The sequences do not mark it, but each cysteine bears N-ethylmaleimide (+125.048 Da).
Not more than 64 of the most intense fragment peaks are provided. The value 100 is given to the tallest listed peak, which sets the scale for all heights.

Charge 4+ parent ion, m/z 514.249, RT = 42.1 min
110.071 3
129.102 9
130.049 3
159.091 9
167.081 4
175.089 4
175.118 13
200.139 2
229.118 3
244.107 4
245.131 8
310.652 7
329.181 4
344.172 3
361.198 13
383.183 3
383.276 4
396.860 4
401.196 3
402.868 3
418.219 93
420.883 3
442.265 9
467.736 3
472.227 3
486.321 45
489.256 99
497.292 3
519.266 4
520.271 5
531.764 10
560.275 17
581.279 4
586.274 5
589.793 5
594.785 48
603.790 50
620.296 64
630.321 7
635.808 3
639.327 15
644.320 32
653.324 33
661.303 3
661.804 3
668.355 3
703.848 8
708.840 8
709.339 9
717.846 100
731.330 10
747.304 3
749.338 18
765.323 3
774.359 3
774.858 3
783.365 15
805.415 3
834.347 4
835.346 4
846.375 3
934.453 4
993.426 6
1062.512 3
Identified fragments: 175.118 y(1) +R | 361.198 y(2) +W | 418.219 y(3) +G | 489.256 y(4) +A | 245.131 y(4)++ | 620.296 y(5) +M | 310.652 y(5)++ | 749.338 y(6) +E | 200.139 b(2) +KA | 329.181 b(3) +E | 442.265 b(4) +L | 668.355 b(6) +PE | 805.415 b(7) +H | 934.453 b(8) +E | 467.736 b(8)++ | 1062.512 b(9) +Q | 531.764 b(9)++ | 560.275 b(10)++ +G | 603.790 b(11)++ +S | 653.324 b(12)++ +V | 717.846 b(13)++ +E | 783.365 b(14)++ +M | 344.172 y(2)-NH3 | 401.196 y(3)-NH3 | 472.227 y(4)-NH3 | 731.330 y(6)-H2O | 594.785 b(11)-H2O++ | 644.320 b(12)-H2O++ | 708.840 b(13)-H2O++ | 709.339 b(13)-NH3++ | 774.359 b(14)-H2O++ | 774.858 b(14)-NH3++ | 229.118 int. VE | 244.107 int. GW | 110.071 imm(H) | 159.091 imm(W)
Potential peptides: {"KAELPEHEQGSVEMAGWR": "99%"}
Molecular formula: C88H136N26O29S
Calculated mass: 2052.9687 Da
Share of listed intensity explained: 81%
Bonds covered: 15 of 17

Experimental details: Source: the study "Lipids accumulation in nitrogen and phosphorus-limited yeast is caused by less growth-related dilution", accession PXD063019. The study's record names Yarrowia lipolytica and Rhodotorula toruloides. Experimental condition: strain: IFO0880; material: cells; method: label-free data-dependent acquisition, Orbitrap Fusion Lumos. Peptides were produced with trypsin as the protease. Precursors were fragmented using HCD.